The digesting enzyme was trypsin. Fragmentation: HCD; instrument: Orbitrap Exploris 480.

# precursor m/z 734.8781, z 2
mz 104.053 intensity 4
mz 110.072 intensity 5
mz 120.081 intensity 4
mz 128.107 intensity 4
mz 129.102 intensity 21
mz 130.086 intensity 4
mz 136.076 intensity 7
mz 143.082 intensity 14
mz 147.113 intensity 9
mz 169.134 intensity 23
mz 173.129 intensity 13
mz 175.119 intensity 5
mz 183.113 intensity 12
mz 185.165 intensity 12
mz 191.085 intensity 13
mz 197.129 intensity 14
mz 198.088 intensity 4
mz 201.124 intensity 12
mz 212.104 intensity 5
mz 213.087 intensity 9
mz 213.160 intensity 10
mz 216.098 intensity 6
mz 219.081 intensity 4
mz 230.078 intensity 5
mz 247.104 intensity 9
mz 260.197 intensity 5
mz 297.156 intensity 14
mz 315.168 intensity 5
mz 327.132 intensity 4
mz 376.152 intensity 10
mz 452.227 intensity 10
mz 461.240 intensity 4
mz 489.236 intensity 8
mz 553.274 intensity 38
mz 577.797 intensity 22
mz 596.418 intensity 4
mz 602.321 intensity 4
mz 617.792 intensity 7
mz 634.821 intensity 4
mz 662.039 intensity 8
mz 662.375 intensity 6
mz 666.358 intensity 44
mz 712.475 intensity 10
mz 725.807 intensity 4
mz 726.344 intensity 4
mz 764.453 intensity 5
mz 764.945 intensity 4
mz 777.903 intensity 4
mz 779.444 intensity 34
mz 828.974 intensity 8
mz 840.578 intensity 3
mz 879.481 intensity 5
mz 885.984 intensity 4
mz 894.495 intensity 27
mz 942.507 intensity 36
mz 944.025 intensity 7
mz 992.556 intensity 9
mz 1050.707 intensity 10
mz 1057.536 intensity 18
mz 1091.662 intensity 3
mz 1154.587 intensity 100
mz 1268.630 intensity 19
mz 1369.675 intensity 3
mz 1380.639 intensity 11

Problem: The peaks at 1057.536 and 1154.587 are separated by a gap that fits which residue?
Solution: Peak-to-peak difference 97.051; matches proline (P), residue mass 97.053.

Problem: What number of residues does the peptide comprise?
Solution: It has 12 residues.

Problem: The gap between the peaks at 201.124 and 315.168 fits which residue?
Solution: The spacing comes out at 114.044. That corresponds to asparagine (N), residue mass 114.043.

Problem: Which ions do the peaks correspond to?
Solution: 175.12: y1 +R, 452.23: y3 +YN, 553.27: y4 +T, 666.36: y5 +I, 779.44: y6 +L, 942.51: y7 +Y, 1057.54: y8 +D, 1154.59: y9 +P, 577.80: y9(2+), 1268.63: y10 +N, 634.82: y10(2+), 1369.68: y11 +T, 201.12: b2 +VT, 315.17: b3 +N, 183.11: b2-18, 297.16: b3-18, 173.13: a2, 198.09: internal-TN-18, 212.10: internal-NP, 213.09: internal-PD, 216.10: internal-TN, 327.13: internal-NPD, 376.15: internal-PDY, 489.24: internal-PDYL, 602.32: internal-PDYLI, 136.08: immonium Y

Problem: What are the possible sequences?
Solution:
#1 VTNPDYLITYNR	99%